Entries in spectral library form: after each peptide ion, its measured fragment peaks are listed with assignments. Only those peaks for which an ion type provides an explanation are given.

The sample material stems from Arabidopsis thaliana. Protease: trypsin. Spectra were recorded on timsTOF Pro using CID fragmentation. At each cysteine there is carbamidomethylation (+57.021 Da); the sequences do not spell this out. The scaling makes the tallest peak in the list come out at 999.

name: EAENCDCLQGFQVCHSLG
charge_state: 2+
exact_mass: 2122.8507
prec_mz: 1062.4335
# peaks
426.166=22 (b4-18)|573.255=112 (y5)|586.194=50 (b5-18)|672.325=111 (y6)|701.228=17 (b6-18)|702.223=29 (b6-17)
719.244=24 (b6)|800.387=145 (y7)|897.888=50 (y15(2+))|930.425=13 (y8-17)|947.455=33 (y8)|992.360=26 (b8)
997.926=14 (y17(2+))|1004.473=123 (y9)|1120.405=22 (b9)|1132.540=51 (y10)|1245.618=16 (y11)|1680.720=23 (y14)
1935.771=56 (b16)|2048.859=74 (b17)|2123.887=999 (precursor)
Posterior probability: 0.99

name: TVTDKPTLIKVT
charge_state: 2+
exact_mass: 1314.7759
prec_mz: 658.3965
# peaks
312.197=64 (int PTL)|347.236=108 (y3)|450.308=48 (y8(2+))|460.320=49 (y4)|498.817=42 (y9-18(2+))|545.302=69 (b5)
549.345=79 (b10(2+))|553.382=50 (int PTLIK)|558.353=47 (y10(2+))|589.867=110 (b11-18(2+))|590.371=121 (b11-17(2+))|598.874=199 (b11(2+))
649.893=49 (precursor-17(2+))|725.389=46 (b7-18)|771.502=132 (y7)|856.491=122 (b8)|969.589=185 (b9)|1115.687=100 (y10)
1196.740=360 (b11)|1315.807=999 (precursor)
Posterior probability: 0.99

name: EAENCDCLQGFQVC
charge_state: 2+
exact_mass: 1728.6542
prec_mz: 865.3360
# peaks
278.121=609 (y2)|333.159=297 (int QGF)|375.208=153 (int FQV)|388.171=270 (y3-18)|389.154=277 (y3-17)|406.181=664 (y3)
461.223=310 (int QGFQ)|604.206=241 (b5)|610.278=854 (y5)|701.234=85 (b6-18)|719.247=247 (b6)|738.336=999 (y6)
851.411=165 (y7)|862.256=204 (b7-17)|879.286=235 (b7)|992.366=607 (b8)|1011.440=92 (y8)|1102.399=325 (b9-18)
1120.416=808 (b9)|1160.431=102 (b10-17)|1177.450=622 (b10)|1307.483=306 (b11-17)|1435.548=354 (b12-17)|1452.582=508 (b12)
1551.655=411 (b13)
Posterior probability: 0.99